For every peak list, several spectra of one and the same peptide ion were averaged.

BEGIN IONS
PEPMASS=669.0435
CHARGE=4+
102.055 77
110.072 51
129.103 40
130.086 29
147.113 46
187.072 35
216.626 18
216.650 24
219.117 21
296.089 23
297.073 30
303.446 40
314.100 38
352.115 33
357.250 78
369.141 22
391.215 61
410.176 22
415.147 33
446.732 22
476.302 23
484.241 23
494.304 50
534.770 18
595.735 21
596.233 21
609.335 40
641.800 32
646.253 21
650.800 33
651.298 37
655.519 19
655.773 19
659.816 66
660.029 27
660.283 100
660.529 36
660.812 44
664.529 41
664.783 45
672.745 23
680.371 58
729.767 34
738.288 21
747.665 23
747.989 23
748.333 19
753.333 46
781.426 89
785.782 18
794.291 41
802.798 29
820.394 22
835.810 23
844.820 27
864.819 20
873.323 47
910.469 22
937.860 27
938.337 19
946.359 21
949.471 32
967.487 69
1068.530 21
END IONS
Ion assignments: 147.113 y1, 357.250 y3, 494.304 y4, 609.335 y5, 680.371 y6, 781.426 y7, 391.215 y7²⁺, 910.469 y8, 967.487 y9, 484.241 y9²⁺, 1068.530 y10, 534.770 y10²⁺, 753.333 y21³⁺, 129.103 y1-H2O, 130.086 y1-NH3, 476.302 y4-H2O, 446.732 y8-H2O²⁺, 949.471 y9-H2O, 748.333 y14-H2O²⁺, 937.860 b17-H2O²⁺, 664.783 parent-NH3⁴⁺, 187.072 GE internal, 102.055 imm. E, 110.072 imm. H
Assignment: (pam)-ENTGGNQHHNSDNETGETADHPIK (high)
Mods: propionamide on the N-terminus
Bond coverage: 10 of 23
Residues the ladder does not order: E1-T3, G4-E14, P22-I23

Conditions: Organism of origin: Escherichia coli. Fragmentation was done with HCD.